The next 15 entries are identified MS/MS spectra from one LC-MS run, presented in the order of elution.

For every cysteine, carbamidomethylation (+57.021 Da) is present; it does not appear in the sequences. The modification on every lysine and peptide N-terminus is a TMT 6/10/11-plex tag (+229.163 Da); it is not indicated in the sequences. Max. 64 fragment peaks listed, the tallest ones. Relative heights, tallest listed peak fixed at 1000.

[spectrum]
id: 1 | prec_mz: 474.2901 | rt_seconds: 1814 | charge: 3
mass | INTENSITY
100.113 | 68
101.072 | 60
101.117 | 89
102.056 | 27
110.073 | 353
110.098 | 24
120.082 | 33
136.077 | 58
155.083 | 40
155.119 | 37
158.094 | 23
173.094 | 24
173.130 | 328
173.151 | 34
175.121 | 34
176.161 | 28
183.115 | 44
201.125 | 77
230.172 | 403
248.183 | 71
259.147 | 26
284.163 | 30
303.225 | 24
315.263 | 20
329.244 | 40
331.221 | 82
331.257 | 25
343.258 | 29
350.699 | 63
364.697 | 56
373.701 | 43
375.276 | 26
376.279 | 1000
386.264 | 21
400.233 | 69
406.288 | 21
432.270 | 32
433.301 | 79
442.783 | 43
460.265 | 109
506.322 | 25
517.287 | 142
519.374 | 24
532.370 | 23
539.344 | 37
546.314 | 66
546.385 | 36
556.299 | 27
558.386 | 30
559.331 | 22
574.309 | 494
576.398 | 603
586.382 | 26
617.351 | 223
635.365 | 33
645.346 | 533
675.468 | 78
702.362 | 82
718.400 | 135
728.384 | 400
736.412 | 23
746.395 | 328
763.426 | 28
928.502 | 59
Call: TEGGATVTVK (very high)
Mods: only the fixed ones
Precursor neutral mass: 1419.848 Da
Labelled peaks:
376.279 → y1
576.398 → y3
645.346 → b5
574.309 → b4
230.172 → tag ion
728.384 → b6-H2O
746.395 → b6
173.130 → internal-TV-CO
617.351 → a5
517.287 → b3
718.400 → a6
460.265 → b2
331.221 → b1
675.468 → y4
201.125 → internal-TV
546.314 → a4
928.502 → b8-H2O
183.115 → internal-TV-H2O
155.083 → internal-AT-H2O
432.270 → a2
558.386 → y3-H2O
556.299 → b4-H2O
102.056 → imm(E)
303.225 → a1
173.094 → internal-AT

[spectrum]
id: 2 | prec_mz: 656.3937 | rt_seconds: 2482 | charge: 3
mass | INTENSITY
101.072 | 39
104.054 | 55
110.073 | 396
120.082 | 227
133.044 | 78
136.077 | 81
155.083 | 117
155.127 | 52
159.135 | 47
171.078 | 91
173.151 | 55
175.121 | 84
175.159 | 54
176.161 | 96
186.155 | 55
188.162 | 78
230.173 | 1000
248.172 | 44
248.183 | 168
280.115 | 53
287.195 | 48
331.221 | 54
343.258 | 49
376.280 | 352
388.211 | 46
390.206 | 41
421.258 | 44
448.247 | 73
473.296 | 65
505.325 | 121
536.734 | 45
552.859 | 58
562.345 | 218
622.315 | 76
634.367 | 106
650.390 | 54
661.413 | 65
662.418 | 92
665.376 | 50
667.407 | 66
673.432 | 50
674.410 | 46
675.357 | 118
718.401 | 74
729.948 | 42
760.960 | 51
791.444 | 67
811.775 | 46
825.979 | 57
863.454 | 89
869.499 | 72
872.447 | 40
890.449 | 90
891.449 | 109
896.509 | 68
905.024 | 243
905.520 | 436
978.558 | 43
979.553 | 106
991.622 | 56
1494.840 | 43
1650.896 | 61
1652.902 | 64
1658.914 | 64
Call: SMSSLQIKEEK (very high)
Mods: only the fixed ones
Precursor neutral mass: 1966.159 Da
Labelled peaks:
230.173 → tag ion
376.280 → y1
505.325 → y2
634.367 → y3
863.454 → b6
622.315 → b4
448.247 → b2
667.407 → b8²⁺
552.859 → y5²⁺
825.979 → y10²⁺
991.622 → y4
104.054 → imm(M)
650.390 → precursor-H2O³⁺
673.432 → y7²⁺
101.072 → imm(Q)

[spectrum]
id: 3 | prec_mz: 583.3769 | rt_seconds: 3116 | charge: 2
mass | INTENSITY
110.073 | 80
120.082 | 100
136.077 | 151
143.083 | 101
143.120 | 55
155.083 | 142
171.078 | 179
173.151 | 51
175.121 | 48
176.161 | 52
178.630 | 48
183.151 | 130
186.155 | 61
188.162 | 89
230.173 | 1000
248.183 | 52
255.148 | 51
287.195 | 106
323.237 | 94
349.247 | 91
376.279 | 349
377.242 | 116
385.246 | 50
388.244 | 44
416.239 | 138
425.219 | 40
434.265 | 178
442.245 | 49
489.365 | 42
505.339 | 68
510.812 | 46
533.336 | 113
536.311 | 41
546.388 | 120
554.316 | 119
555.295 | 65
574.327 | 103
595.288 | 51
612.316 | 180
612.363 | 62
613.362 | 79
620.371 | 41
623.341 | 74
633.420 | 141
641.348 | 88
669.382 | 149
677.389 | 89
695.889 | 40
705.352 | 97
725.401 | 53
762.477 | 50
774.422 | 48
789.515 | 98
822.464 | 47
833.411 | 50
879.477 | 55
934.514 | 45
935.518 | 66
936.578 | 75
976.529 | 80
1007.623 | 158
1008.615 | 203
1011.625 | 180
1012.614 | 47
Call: FGVSGIK (very high)
Mods: only the fixed ones
Precursor neutral mass: 1164.739 Da
Labelled peaks:
230.173 → tag ion
376.279 → y1
434.265 → b2
633.420 → y4
546.388 → y3
377.242 → b1
533.336 → b3
120.082 → imm(F)
789.515 → y6
349.247 → a1
677.389 → b5
505.339 → a3
489.365 → y2
620.371 → b4

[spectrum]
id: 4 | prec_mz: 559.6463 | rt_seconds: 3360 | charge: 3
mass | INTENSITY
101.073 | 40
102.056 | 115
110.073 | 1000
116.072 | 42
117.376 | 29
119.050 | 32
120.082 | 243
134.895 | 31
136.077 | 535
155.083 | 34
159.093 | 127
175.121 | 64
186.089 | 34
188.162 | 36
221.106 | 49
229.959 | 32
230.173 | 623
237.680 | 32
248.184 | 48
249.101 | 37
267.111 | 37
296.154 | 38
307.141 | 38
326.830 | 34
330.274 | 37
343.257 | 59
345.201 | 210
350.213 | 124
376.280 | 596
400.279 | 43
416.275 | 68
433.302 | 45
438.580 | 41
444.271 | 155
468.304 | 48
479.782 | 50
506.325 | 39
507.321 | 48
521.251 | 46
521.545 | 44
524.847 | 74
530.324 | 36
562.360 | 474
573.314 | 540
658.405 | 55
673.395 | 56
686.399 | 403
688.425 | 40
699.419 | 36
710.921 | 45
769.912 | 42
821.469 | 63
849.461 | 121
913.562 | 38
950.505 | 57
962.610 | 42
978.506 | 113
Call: DVELYEHWK (very high)
Mods: only the fixed ones
Precursor neutral mass: 1675.917 Da
Labelled peaks:
110.073 → imm(H)
230.173 → tag ion
376.280 → y1
573.314 → b3
136.077 → imm(Y)
562.360 → y2
686.399 → b4
345.201 → b1
444.271 → b2
159.093 → imm(W)
350.213 → y3²⁺
849.461 → b5
102.056 → imm(E)
978.506 → b6
416.275 → a2
821.469 → a5
950.505 → a6
658.405 → a4
267.111 → internal-EH
249.101 → internal-EH-H2O
699.419 → y3

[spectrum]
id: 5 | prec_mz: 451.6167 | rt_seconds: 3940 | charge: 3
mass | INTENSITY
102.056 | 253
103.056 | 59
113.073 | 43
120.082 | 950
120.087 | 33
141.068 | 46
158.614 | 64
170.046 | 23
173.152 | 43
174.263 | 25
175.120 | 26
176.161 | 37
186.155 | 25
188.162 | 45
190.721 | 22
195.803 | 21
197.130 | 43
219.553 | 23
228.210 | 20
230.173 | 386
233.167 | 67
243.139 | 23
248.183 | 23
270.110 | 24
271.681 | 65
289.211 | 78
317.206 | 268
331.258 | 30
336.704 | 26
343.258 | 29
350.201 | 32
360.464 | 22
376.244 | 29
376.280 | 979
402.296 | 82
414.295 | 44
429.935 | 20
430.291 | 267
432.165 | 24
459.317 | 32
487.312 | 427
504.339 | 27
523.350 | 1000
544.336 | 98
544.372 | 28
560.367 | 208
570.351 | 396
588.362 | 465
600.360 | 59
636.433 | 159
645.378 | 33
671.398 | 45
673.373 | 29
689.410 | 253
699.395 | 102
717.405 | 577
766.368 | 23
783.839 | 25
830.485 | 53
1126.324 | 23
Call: SLGTELFK (very high)
Mods: only the fixed ones
Precursor neutral mass: 1351.828 Da
Labelled peaks:
523.350 → y2
376.280 → y1
120.082 → imm(F)
717.405 → b5
588.362 → b4
487.312 → b3
570.351 → b4-H2O
230.173 → tag ion
317.206 → b1
430.291 → b2
102.056 → imm(E)
689.410 → a5
560.367 → a4
636.433 → y3
699.395 → b5-H2O
402.296 → a2
289.211 → a1
830.485 → b6
459.317 → a3
243.139 → internal-EL

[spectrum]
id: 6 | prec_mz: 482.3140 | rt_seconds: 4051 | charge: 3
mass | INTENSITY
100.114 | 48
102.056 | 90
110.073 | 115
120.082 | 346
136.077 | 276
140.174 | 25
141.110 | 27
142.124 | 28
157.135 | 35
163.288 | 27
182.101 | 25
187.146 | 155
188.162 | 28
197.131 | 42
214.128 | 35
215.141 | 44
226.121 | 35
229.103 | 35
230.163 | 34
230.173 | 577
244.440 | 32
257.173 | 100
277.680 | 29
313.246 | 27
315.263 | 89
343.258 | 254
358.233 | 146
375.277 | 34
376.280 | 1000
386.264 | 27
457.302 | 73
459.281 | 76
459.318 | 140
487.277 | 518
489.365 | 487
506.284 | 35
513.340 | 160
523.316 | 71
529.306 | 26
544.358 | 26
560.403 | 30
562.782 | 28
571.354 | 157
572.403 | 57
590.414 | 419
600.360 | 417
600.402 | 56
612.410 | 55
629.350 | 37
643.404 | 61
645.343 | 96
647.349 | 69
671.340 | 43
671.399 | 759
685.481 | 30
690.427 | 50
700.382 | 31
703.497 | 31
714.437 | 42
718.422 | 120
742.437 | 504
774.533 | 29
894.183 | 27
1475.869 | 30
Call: QELAALTLK (very high)
Mods: only the fixed ones
Precursor neutral mass: 1443.920 Da
Labelled peaks:
376.280 → y1
671.399 → b4
230.173 → tag ion
487.277 → b2
742.437 → b5
489.365 → y2
590.414 → y3
600.360 → b3
187.146 → internal-LT-CO
358.233 → b1
102.056 → imm(E)
459.281 → a2
643.404 → a4
572.403 → y3-H2O
215.141 → internal-LT
197.131 → internal-LT-H2O
703.497 → y4
774.533 → y5
544.358 → y8²⁺

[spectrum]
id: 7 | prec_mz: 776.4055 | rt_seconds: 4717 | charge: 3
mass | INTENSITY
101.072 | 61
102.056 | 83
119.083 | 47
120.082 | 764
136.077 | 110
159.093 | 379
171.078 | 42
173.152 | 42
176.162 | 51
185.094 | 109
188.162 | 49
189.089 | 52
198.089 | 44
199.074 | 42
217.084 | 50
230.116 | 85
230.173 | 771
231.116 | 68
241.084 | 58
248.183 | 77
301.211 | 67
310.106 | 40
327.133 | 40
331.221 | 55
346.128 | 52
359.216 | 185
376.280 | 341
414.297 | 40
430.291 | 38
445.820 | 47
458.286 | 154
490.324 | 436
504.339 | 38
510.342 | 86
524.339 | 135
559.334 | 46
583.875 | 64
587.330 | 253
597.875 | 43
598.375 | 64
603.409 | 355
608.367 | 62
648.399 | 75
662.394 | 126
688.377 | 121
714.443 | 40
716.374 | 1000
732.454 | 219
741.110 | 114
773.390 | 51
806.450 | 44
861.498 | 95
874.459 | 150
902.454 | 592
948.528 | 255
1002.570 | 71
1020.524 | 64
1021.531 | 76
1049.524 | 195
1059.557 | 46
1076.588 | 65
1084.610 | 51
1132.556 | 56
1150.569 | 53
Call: EVEEWFTTQSEELNK (very high)
Mods: only the fixed ones
Precursor neutral mass: 2326.195 Da
Labelled peaks:
716.374 → b4
230.173 → tag ion
120.082 → imm(F)
902.454 → b5
490.324 → y2
159.093 → imm(W)
603.409 → y3
376.280 → y1
948.528 → y6
587.330 → b3
732.454 → y4
1049.524 → b6
359.216 → b1
458.286 → b2
874.459 → a5
688.377 → a4
861.498 → y5
230.116 → internal-TQ
102.056 → imm(E)
1021.531 → a6
1076.588 → y7
101.072 → imm(Q)
1132.556 → b7-H2O
331.221 → a1
1150.569 → b7
346.128 → internal-SEE
189.089 → internal-SE-CO
217.084 → internal-SE
1059.557 → y7-NH3
559.334 → a3
199.074 → internal-SE-H2O
714.443 → y4-H2O
430.291 → a2

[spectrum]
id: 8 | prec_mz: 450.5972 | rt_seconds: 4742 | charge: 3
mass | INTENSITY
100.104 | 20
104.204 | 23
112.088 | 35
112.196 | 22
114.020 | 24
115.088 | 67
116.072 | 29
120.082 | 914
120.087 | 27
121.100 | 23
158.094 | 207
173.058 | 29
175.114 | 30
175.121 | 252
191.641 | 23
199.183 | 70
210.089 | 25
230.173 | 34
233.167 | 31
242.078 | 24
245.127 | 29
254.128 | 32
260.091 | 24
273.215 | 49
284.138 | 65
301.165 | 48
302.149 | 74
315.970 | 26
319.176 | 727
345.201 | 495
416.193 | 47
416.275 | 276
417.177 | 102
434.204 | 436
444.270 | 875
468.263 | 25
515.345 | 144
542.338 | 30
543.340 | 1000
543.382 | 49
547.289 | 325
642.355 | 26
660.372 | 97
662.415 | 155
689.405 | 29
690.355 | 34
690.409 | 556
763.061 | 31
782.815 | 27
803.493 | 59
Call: DVVFLIDGSR (very high)
Mods: only the fixed ones
Precursor neutral mass: 1348.770 Da
Labelled peaks:
543.340 → b3
120.082 → imm(F)
444.270 → b2
319.176 → y3
690.409 → b4
345.201 → b1
434.204 → y4
547.289 → y5
416.275 → a2
175.121 → y1
158.094 → y1-NH3
662.415 → a4
515.345 → a3
417.177 → y4-NH3
660.372 → y6
302.149 → y3-NH3
803.493 → b5
301.165 → y3-H2O
416.193 → y4-H2O
112.088 → imm(R-NH3)
230.173 → tag ion
245.127 → y2-NH3
173.058 → internal-DG
260.091 → internal-DGS
242.078 → internal-DGS-H2O

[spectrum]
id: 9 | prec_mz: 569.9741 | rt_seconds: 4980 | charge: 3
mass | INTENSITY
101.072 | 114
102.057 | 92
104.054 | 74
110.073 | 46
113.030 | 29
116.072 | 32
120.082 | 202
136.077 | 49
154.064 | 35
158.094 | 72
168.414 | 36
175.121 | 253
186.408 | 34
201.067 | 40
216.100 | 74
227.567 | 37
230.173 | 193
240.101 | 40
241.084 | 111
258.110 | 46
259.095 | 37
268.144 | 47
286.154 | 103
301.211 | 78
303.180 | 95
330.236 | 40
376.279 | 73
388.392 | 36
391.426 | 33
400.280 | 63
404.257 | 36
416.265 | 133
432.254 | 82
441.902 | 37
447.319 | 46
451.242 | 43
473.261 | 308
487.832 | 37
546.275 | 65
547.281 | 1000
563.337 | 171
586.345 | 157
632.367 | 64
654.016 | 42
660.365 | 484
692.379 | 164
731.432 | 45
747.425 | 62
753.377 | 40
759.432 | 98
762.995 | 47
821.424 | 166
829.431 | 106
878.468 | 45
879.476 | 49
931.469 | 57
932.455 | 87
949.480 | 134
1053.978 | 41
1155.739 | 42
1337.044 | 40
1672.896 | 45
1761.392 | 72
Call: AMDLVQEEFLQR (very high)
Mods: only the fixed ones
Precursor neutral mass: 1706.900 Da
Labelled peaks:
547.281 → b3
660.365 → b4
175.121 → y1
120.082 → imm(F)
230.173 → tag ion
563.337 → y4
821.424 → y6
692.379 → y5
949.480 → y7
416.265 → y3
101.072 → imm(Q)
241.084 → internal-EE-H2O
286.154 → y2-NH3
759.432 → b5
303.180 → y2
102.057 → imm(E)
932.455 → y7-NH3
432.254 → b2
301.211 → b1
104.054 → imm(M)
158.094 → y1-NH3
632.367 → a4
931.469 → y7-H2O
258.110 → internal-QE
240.101 → internal-QE-H2O
259.095 → internal-EE
404.257 → a2

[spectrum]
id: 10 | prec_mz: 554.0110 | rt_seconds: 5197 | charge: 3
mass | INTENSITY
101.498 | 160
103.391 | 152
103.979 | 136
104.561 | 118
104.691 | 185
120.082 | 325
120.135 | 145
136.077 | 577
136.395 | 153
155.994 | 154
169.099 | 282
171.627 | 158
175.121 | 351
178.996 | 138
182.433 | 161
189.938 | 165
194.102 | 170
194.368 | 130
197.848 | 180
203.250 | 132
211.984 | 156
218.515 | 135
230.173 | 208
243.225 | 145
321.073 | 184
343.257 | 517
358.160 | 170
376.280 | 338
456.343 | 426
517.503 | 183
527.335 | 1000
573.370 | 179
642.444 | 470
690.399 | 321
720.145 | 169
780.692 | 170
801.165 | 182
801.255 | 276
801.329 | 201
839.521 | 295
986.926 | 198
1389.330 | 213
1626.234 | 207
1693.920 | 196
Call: LLVSAGSLYPAIAR (high)
Mods: only the fixed ones
Precursor neutral mass: 1659.011 Da
Labelled peaks:
527.335 → y5
136.077 → imm(Y)
343.257 → b1
642.444 → b4
456.343 → b2
175.121 → y1
690.399 → y6
839.521 → b7-H2O
230.173 → tag ion

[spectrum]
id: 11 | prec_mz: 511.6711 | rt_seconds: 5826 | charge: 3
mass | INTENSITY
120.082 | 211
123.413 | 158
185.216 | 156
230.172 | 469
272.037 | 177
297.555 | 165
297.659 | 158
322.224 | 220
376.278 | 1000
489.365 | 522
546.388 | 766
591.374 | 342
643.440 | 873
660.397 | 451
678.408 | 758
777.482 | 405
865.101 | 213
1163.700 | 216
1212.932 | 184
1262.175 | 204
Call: TLFSVLPGLK (very high)
Mods: only the fixed ones
Precursor neutral mass: 1531.991 Da
Labelled peaks:
376.278 → y1
643.440 → y4
546.388 → y3
678.408 → b4
489.365 → y2
230.172 → tag ion
660.397 → b4-H2O
777.482 → b5
591.374 → b3
322.224 → y4²⁺
120.082 → imm(F)

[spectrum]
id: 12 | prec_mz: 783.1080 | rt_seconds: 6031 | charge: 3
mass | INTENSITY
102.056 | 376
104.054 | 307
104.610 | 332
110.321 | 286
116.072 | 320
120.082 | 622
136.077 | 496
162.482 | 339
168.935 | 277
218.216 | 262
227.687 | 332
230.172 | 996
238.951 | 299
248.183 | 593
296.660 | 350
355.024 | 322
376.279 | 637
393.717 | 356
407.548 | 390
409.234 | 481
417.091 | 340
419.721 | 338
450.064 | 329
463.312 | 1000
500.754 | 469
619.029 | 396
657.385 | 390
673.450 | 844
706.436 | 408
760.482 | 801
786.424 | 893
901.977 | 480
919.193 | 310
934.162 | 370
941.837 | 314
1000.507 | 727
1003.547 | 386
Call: AEINEMTIIVEDSPLSK (high)
Mods: only the fixed ones
Precursor neutral mass: 2346.302 Da
Labelled peaks:
463.312 → y2
230.172 → tag ion
786.424 → b5
673.450 → y4
760.482 → y5
1000.507 → b7-H2O
376.279 → y1
657.385 → b4
102.056 → imm(E)
104.054 → imm(M)

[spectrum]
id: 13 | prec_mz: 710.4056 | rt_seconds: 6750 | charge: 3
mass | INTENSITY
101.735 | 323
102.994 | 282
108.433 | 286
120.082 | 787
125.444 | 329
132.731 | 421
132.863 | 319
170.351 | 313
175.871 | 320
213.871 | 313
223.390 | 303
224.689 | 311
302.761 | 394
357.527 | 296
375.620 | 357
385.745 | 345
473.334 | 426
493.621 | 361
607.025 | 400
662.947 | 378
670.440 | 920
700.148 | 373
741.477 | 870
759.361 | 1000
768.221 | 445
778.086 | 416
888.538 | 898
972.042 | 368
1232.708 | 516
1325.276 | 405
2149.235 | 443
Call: LIVDAFLQQLPNCVNR (high)
Mods: only the fixed ones
Precursor neutral mass: 2128.195 Da
Labelled peaks:
759.361 → y6
670.440 → b4
888.538 → b6
741.477 → b5
120.082 → imm(F)

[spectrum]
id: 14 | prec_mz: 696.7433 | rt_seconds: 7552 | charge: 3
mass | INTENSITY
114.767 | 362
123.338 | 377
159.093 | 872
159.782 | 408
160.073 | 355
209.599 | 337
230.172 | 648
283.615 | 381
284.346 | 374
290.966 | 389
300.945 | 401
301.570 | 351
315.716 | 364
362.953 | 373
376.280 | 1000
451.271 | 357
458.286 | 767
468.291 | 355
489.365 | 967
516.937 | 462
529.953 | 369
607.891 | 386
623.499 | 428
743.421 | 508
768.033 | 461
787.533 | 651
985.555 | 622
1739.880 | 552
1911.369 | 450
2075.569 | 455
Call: IDPSTLQMWANILK (high)
Mods: only the fixed ones
Precursor neutral mass: 2087.208 Da
Labelled peaks:
376.280 → y1
489.365 → y2
159.093 → imm(W)
458.286 → b2
787.533 → y5
230.172 → tag ion
743.421 → b5

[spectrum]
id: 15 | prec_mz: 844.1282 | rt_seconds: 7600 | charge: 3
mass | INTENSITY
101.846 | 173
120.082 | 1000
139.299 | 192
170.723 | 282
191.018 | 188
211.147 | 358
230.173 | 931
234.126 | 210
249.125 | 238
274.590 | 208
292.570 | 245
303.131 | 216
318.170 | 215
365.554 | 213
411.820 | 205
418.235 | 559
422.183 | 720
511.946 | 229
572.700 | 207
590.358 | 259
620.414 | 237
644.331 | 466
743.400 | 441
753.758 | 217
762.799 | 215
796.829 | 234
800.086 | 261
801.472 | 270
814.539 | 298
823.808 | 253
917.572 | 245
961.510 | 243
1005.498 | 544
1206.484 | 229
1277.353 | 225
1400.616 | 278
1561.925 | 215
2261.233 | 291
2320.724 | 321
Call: GMPEVFDFNFVTMKPILS (high)
Mods: only the fixed ones
Precursor neutral mass: 2529.363 Da
Labelled peaks:
120.082 → imm(F)
230.173 → tag ion
418.235 → b2
1005.498 → b7
644.331 → b4
743.400 → b5
590.358 → internal-TMK
917.572 → y6

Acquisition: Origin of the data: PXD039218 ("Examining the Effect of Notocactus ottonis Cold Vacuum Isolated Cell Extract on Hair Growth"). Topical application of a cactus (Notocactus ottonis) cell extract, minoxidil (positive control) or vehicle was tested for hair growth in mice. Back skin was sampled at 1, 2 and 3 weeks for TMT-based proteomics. Recorded for this sample: organism: Mus musculus; material: skin; treatment: vehicle (propylene glycol, ethanol, water); time: 1 week; fraction: 4. The digest was prepared with trypsin. Fragment spectra were generated by HCD and measured on Q Exactive.